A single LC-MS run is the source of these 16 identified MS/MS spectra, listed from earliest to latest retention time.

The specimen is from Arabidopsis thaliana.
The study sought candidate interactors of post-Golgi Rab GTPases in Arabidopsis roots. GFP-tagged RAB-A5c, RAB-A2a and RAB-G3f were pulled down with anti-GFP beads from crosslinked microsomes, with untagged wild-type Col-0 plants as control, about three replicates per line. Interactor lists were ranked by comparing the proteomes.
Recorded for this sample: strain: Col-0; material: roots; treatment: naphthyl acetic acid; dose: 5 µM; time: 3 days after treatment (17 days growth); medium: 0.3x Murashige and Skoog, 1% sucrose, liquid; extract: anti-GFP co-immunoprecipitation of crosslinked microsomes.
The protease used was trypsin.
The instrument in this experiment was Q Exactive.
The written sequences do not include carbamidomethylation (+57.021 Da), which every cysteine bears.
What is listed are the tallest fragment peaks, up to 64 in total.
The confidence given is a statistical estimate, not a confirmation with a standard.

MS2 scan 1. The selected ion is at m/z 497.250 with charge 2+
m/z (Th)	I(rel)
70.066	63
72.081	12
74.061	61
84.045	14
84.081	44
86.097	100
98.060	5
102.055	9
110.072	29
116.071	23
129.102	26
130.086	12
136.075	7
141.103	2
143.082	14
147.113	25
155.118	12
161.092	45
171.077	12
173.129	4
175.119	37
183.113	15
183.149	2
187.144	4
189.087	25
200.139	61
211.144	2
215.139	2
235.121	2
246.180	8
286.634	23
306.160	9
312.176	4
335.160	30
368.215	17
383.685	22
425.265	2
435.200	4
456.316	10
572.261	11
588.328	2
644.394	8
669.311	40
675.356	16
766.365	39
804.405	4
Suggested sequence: NLPPHEMR (99%)
Formula: C42H68N14O12S
Explained intensity: 54%
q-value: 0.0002
Peak annotations: {"y1": 175.119, "y2": 306.160, "y3": 435.200, "y4": 572.261, "y4^2": 286.634, "y5": 669.311, "y5^2": 335.160, "y6": 766.365, "y6^2": 383.685, "a2": 200.139, "int. LP-CO": 183.149, "int. LP": 211.144, "int. PH": 235.121, "Imm-P": 70.066, "Imm-E-H2O": 84.045, "Imm-L/I": 86.097, "Imm-E": 102.055, "Imm-H": 110.072}

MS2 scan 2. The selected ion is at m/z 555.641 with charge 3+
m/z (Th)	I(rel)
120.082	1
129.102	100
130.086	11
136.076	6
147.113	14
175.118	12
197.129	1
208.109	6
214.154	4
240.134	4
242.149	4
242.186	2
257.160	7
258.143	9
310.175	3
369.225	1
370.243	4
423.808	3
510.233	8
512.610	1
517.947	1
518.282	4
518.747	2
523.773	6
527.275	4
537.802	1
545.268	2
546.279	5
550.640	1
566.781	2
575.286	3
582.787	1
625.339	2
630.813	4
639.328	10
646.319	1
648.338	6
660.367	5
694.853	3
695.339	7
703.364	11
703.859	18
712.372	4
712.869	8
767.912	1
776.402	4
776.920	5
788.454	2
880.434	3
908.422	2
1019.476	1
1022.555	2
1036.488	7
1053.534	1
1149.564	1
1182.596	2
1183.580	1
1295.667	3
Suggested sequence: IKQLEHERNELQK (99%)
Formula: C71H121N23O23
Explained intensity: 62%
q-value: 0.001
Peak annotations: {"y1": 147.113, "y8": 1053.534, "y8^2": 527.275, "y9": 1182.596, "y10": 1295.667, "y10^2": 648.338, "y11^2": 712.372, "y12^2": 776.402, "y12^3": 517.947, "b2": 242.186, "b3": 370.243, "b10^2": 639.328, "y1-H2O": 129.102, "y1-NH3": 130.086, "y2-H2O": 257.160, "y2-NH3": 258.143, "y9-H2O^2": 582.787, "y11-H2O^2": 703.364, "y11-NH3^2": 703.859, "y12-NH3^2": 767.912, "b10-NH3^2": 630.813}

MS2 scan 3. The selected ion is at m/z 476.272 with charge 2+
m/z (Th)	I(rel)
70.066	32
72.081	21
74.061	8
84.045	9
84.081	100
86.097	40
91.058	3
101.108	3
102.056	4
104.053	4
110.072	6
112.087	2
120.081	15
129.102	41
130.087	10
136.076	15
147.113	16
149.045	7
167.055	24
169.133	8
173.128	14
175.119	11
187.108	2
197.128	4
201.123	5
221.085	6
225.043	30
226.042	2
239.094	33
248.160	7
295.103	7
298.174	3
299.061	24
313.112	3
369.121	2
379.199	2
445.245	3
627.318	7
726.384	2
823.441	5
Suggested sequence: KPVTFMTK (99%)
Formula: C44H74N10O11S
Explained intensity: 52%
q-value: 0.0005
Peak annotations: {"y1": 147.113, "y2": 248.160, "y3": 379.199, "y5": 627.318, "y6": 726.384, "y7": 823.441, "y1-H2O": 129.102, "y1-NH3": 130.087, "a1": 101.108, "int. PVT": 298.174, "int. PVTF": 445.245, "Imm-P": 70.066, "Imm-V": 72.081, "Imm-T": 74.061, "Imm-K-NH3": 84.081, "Imm-M": 104.053, "Imm-F": 120.081}

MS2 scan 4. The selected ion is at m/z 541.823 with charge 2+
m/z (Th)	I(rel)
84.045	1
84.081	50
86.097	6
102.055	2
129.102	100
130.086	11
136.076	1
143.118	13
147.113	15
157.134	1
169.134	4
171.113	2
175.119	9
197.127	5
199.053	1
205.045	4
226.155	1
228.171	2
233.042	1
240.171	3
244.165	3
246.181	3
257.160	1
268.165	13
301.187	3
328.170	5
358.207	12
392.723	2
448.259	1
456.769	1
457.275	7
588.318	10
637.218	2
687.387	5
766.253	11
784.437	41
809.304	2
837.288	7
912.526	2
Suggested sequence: AVKPVMVGGPK (99%)
Formula: C49H87N13O12S
Explained intensity: 78%
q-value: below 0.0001
Peak annotations: {"y1": 147.113, "y2": 244.165, "y3": 301.187, "y4": 358.207, "y5": 457.275, "y6": 588.318, "y7": 687.387, "y8": 784.437, "y8^2": 392.723, "y9": 912.526, "y9^2": 456.769, "b2": 171.113, "y1-H2O": 129.102, "y1-NH3": 130.086, "y2-H2O": 226.155, "y9-NH3^2": 448.259, "a2": 143.118, "int. PVM": 328.170, "Imm-K-NH3": 84.081}

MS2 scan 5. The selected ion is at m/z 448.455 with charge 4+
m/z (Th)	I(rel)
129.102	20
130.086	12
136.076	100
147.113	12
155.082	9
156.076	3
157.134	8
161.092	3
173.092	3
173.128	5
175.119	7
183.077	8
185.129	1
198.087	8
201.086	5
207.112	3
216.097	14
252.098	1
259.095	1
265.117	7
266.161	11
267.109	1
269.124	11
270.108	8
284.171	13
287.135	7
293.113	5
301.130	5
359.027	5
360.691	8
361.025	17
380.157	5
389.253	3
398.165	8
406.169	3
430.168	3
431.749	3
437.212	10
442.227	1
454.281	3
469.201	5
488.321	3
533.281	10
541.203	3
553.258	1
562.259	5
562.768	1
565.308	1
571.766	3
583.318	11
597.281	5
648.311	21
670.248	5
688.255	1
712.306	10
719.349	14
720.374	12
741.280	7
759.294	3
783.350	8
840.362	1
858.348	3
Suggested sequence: EASQAYEEYHEAVHK (99%)
Formula: C78H111N21O28
Explained intensity: 65%
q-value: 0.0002
Peak annotations: {"y1": 147.113, "y2": 284.171, "y4": 454.281, "y5": 583.318, "y6": 720.374, "y6^2": 360.691, "y7^2": 442.227, "b2": 201.086, "y1-H2O": 129.102, "y1-NH3": 130.086, "y2-H2O": 266.161, "y5-H2O": 565.308, "y9-H2O^2": 562.259, "b2-H2O": 183.077, "b3-H2O": 270.108, "b4-H2O": 398.165, "b5-H2O": 469.201, "a2": 173.092, "int. SQ-H2O": 198.087, "int. SQ": 216.097, "int. EE": 259.095, "int. YE-CO": 265.117, "int. HE": 267.109, "int. ASQ-H2O": 269.124, "int. ASQ": 287.135, "int. YE": 293.113, "int. YH": 301.130, "int. EYH": 430.168, "int. HEAV": 437.212, "Imm-Y": 136.076}

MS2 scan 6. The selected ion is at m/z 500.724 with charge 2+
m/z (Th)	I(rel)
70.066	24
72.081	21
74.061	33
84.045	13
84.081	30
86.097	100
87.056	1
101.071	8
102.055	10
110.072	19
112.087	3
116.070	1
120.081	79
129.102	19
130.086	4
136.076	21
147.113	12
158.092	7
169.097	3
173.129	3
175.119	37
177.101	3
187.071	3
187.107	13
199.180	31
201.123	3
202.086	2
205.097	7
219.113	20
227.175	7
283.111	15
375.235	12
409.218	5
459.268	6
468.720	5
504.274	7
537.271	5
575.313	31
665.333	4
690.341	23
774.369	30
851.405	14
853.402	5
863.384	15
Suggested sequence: M[Oxidation]YDAESLR (99%)
Formula: C41H65N11O16S
Explained intensity: 40%
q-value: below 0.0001
Peak annotations: {"y1": 175.119, "y3": 375.235, "y4": 504.274, "y5": 575.313, "y6": 690.341, "y7": 853.402, "y1-NH3": 158.092, "a2": 283.111, "Imm-E-H2O": 84.045, "Imm-L/I": 86.097, "Imm-E": 102.055, "Imm-R-NH3": 112.087, "Imm-Y": 136.076}

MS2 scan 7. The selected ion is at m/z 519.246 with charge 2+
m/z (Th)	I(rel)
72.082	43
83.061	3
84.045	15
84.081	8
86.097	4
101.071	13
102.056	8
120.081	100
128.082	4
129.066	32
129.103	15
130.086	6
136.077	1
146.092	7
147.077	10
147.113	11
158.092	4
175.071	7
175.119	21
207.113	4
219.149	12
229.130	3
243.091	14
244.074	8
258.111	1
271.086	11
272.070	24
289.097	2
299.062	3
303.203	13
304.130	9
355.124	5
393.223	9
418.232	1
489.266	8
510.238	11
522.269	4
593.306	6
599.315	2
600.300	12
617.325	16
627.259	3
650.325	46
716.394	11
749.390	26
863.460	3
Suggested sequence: QCVGAEFAR (99%)
Formula: C43H68N14O14S
Explained intensity: 66%
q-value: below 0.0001
Peak annotations: {"y1": 175.119, "y3": 393.223, "y4": 522.269, "y5": 593.306, "y6": 650.325, "y7": 749.390, "b2": 289.097, "y1-NH3": 158.092, "y2-NH3": 229.130, "b2-H2O": 271.086, "b2-NH3": 272.070, "b6-H2O": 627.259, "a1": 101.071, "p-H2O^2": 510.238, "int. GA": 129.066, "Imm-V": 72.082, "Imm-E-H2O": 84.045, "Imm-E": 102.056, "Imm-F": 120.081}
Likely co-fragmented peptide: SSFVQADGVK (2+), giving y1 147.113, b2 175.071, y3 303.203, y4 418.232, y5 489.266, y6 617.325, y7 716.394, y8 863.460

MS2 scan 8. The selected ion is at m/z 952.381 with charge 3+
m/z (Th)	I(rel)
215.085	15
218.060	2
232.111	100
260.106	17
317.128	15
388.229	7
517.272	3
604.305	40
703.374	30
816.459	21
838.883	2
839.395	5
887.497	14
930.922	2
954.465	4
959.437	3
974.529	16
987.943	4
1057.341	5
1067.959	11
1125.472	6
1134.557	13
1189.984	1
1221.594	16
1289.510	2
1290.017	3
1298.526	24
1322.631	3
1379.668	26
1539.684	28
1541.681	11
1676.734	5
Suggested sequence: CVGCEDCGGPSHCGTSCSALVSENVR (99%)
Formula: C108H175N37O44S5
Explained intensity: 91%
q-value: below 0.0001
Peak annotations: {"y3": 388.229, "y4": 517.272, "y5": 604.305, "y6": 703.374, "y7": 816.459, "y8": 887.497, "y9": 974.529, "y10": 1134.557, "y11": 1221.594, "y12": 1322.631, "y13": 1379.668, "y14": 1539.684, "y15": 1676.734, "y15^2": 838.883, "y17^2": 930.922, "y18^2": 959.437, "y19^2": 987.943, "y20^2": 1067.959, "y21^2": 1125.472, "y22^2": 1189.984, "y24^2": 1298.526, "b2": 260.106, "b3": 317.128, "y24-H2O^2": 1289.510, "y24-NH3^2": 1290.017, "a2": 232.111, "int. GC": 218.060}

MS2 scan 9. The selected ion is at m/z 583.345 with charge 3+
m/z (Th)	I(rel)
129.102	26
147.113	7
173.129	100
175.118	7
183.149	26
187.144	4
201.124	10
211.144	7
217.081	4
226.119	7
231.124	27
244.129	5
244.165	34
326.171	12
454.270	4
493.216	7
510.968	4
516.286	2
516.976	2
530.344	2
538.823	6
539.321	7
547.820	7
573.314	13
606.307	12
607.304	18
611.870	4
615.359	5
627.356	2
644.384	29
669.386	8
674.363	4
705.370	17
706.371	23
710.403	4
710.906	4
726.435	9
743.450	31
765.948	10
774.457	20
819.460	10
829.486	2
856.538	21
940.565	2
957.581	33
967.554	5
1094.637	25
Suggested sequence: SLPLDKHTLVNNLRK (99%)
Formula: C77H134N24O22
Explained intensity: 65%
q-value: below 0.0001
Peak annotations: {"y1": 147.113, "y4": 530.344, "y5": 644.384, "y6": 743.450, "y7": 856.538, "y8": 957.581, "y9": 1094.637, "y9^2": 547.820, "y10^2": 611.870, "y11^2": 669.386, "y13^2": 774.457, "b2": 201.124, "y1-H2O": 129.102, "y5-NH3": 627.356, "y6-NH3": 726.435, "y8-NH3": 940.565, "y9-H2O^2": 538.823, "y9-NH3^2": 539.321, "y13-NH3^2": 765.948, "a2": 173.129, "int. LP-CO": 183.149, "int. LP": 211.144, "int. DK": 244.129, "int. PLD": 326.171}

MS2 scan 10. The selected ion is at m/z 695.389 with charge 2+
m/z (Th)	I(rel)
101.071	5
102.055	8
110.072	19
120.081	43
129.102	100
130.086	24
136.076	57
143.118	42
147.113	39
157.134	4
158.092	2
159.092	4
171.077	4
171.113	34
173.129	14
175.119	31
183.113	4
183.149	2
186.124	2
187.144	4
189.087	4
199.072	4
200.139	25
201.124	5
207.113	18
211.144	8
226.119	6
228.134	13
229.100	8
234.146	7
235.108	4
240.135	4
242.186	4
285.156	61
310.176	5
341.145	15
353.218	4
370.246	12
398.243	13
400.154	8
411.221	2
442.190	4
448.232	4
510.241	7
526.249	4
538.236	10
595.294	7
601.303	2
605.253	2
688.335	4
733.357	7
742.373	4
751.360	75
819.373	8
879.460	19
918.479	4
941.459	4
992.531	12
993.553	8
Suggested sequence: GLNILKPQDTYK (99%)
Formula: C63H104N16O19
Explained intensity: 68%
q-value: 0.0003
Peak annotations: {"y1": 147.113, "y2": 310.176, "y3": 411.221, "y4": 526.249, "y6": 751.360, "y7": 879.460, "y8": 992.531, "b2": 171.113, "b3": 285.156, "b4": 398.243, "y1-H2O": 129.102, "y1-NH3": 130.086, "y6-H2O": 733.357, "a2": 143.118, "a4": 370.246, "int. LN-CO": 200.139, "int. PQ": 226.119, "int. LN": 228.134, "int. LK": 242.186, "int. PQD": 341.145, "int. PQDT": 442.190, "int. PQDTY": 605.253, "Imm-Q": 101.071, "Imm-Y": 136.076}

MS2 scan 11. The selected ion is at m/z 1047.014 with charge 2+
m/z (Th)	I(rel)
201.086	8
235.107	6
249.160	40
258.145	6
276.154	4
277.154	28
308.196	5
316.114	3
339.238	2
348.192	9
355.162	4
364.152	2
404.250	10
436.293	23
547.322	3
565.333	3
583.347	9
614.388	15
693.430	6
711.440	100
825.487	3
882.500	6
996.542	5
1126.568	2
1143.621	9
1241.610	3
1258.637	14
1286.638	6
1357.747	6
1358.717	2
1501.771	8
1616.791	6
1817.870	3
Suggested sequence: LYAEDGSVDFNGNPPLKEK (99%)
Formula: C93H141N23O32
Explained intensity: 92%
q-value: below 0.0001
Peak annotations: {"y2": 276.154, "y3": 404.250, "y5": 614.388, "y6": 711.440, "y7": 825.487, "y8": 882.500, "y9": 996.542, "y10": 1143.621, "y11": 1258.637, "y14": 1501.771, "y15": 1616.791, "b2": 277.154, "b3": 348.192, "b17": 1817.870, "y2-H2O": 258.145, "y6-H2O": 693.430, "y10-NH3": 1126.568, "y11-NH3": 1241.610, "a2": 249.160, "int. AE": 201.086, "int. YA": 235.107, "int. PPL": 308.196, "int. AED": 316.114, "int. PLK": 339.238, "int. YAE": 364.152, "int. PPLK": 436.293, "int. PPLKE": 565.333}

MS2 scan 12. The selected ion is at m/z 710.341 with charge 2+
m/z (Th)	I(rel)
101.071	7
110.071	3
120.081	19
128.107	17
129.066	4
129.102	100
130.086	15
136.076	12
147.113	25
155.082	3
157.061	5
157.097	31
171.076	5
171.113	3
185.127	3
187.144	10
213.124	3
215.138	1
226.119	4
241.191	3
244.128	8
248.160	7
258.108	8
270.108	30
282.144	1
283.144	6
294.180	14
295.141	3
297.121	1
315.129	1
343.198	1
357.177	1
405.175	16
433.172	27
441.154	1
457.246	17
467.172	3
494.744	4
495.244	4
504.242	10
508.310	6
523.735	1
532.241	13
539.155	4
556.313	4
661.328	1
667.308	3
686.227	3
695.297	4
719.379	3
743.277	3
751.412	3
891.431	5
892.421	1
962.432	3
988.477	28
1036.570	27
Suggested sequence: GVSSTPGDYVYFK (99%)
Formula: C66H94N14O21
Explained intensity: 67%
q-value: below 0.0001
Peak annotations: {"y1": 147.113, "y2": 294.180, "y3": 457.246, "y4": 556.313, "y5": 719.379, "y7": 891.431, "y8": 988.477, "y8^2": 494.744, "b2": 157.097, "b3": 244.128, "y1-NH3": 130.086, "b3-H2O": 226.119, "a2": 129.102, "int. PG": 155.082, "int. PGD": 270.108, "int. PGDY": 433.172, "int. PGDYV": 532.241, "Imm-F": 120.081, "Imm-Y": 136.076, "y8^2 iso1": 495.244}

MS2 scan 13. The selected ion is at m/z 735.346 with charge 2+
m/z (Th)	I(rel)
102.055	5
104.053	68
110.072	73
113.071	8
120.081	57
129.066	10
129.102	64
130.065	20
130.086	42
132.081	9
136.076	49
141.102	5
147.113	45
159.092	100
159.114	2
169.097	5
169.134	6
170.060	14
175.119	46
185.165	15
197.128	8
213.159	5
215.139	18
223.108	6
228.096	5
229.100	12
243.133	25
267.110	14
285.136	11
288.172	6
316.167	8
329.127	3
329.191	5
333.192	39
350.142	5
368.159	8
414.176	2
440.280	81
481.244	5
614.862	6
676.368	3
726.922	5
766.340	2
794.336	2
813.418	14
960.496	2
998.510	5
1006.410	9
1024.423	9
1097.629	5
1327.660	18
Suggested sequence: AGMSYFHETIWK (99%)
Formula: C69H96N16O18S
Explained intensity: 66%
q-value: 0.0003
Peak annotations: {"y1": 147.113, "y2": 333.192, "y5": 676.368, "y7": 960.496, "b2": 129.066, "b7": 794.336, "b9": 1024.423, "y1-H2O": 129.102, "y1-NH3": 130.086, "y2-NH3": 316.167, "b4-H2O": 329.127, "b9-H2O": 1006.410, "a7": 766.340, "int. TI-H2O": 197.128, "int. TI": 215.139, "int. HE": 267.110, "int. FH": 285.136, "int. HET": 368.159, "int. FHE": 414.176, "int. HETI": 481.244, "Imm-E": 102.055, "Imm-M": 104.053, "Imm-H": 110.072, "Imm-F": 120.081, "Imm-Y": 136.076, "Imm-W": 159.092}

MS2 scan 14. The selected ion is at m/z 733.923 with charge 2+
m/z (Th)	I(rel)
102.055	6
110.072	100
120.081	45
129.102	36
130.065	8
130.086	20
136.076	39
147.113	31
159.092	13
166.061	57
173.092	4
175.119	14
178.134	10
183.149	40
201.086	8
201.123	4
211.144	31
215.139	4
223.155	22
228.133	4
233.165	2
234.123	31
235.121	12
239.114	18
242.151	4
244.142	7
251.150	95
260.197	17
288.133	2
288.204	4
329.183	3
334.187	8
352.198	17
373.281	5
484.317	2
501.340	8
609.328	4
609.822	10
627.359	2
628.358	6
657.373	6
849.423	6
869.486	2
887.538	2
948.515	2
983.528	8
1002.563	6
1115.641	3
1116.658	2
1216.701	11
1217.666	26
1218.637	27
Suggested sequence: IHTIDWTVQLLK (99%)
Formula: C69H111N17O18
Explained intensity: 52%
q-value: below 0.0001
Peak annotations: {"y1": 147.113, "y2": 260.197, "y3": 373.281, "y4": 501.340, "y7": 887.538, "y8": 1002.563, "y9": 1115.641, "y10": 1216.701, "b2": 251.150, "b3": 352.198, "y1-H2O": 129.102, "y1-NH3": 130.086, "y4-NH3": 484.317, "b3-H2O": 334.187, "b7-H2O": 849.423, "a2": 223.155, "int. TV": 201.123, "int. TI": 215.139, "int. VQ": 228.133, "int. HT": 239.114, "int. QL": 242.151, "int. WT": 288.133, "int. TVQ": 329.183, "Imm-H": 110.072, "Imm-W": 159.092}

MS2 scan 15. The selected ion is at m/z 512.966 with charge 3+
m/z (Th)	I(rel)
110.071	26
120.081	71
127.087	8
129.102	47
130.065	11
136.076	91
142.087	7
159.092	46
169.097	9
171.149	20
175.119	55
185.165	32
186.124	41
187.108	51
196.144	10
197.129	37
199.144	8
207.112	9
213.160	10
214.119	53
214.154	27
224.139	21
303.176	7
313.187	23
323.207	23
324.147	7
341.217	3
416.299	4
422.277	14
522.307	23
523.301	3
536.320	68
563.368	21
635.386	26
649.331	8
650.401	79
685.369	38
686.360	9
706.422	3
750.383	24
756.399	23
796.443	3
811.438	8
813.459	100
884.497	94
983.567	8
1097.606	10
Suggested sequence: QLVVNVAYSFLRK (99%)
Formula: C72H117N19O18
Explained intensity: 68%
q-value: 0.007
Peak annotations: {"y3": 416.299, "y4": 563.368, "y5": 650.401, "y6": 813.459, "y7": 884.497, "y8": 983.567, "y9": 1097.606, "b3": 341.217, "y1-H2O": 129.102, "y6-NH3": 796.443, "b2-H2O": 224.139, "b3-H2O": 323.207, "b4-H2O": 422.277, "b5-H2O": 536.320, "b6-H2O": 635.386, "b7-H2O": 706.422, "a2": 214.154, "int. VV-CO": 171.149, "int. LV-CO": 185.165, "int. VN-CO": 186.124, "int. VV": 199.144, "int. LV": 213.160, "int. VN": 214.119, "int. VVN": 313.187, "Imm-F": 120.081, "Imm-Y": 136.076}

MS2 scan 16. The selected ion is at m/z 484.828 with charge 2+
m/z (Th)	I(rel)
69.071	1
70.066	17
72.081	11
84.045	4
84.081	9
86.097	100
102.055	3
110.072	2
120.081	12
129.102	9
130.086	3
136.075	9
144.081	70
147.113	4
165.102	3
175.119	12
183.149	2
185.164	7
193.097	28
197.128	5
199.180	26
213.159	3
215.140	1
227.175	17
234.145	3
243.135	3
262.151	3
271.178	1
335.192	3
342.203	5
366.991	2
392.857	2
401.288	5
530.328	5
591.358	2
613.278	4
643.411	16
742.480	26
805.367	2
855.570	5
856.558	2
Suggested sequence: ILVLEILR (99%)
Formula: C46H85N11O11
Explained intensity: 56%
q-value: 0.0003
Peak annotations: {"y1": 175.119, "y3": 401.288, "y4": 530.328, "y5": 643.411, "y6": 742.480, "y7": 855.570, "b2": 227.175, "y2-NH3": 271.178, "a2": 199.180, "int. LV-CO": 185.164, "int. LV": 213.159, "int. LE-CO": 215.140, "int. LE": 243.135, "int. VLE": 342.203, "Imm-V": 72.081, "Imm-E-H2O": 84.045, "Imm-L/I": 86.097, "Imm-E": 102.055}